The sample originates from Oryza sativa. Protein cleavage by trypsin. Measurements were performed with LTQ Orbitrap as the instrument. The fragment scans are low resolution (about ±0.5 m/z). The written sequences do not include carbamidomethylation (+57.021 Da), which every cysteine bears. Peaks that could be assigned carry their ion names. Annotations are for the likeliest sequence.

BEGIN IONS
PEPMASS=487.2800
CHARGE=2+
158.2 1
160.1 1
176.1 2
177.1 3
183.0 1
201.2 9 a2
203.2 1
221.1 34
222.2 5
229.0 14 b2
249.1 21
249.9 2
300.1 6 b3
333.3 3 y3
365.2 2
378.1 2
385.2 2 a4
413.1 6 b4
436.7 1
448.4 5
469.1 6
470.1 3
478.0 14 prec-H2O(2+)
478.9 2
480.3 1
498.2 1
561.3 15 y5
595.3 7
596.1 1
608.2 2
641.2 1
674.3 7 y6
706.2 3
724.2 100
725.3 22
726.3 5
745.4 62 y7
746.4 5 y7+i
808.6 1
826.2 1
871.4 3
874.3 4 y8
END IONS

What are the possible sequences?
VEAILDSVK, 99%

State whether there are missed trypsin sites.
No missed cleavages.

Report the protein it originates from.
Os01g0276500 protein (Os01g0276500, A0A8J8XTG4), residues 76 to 84.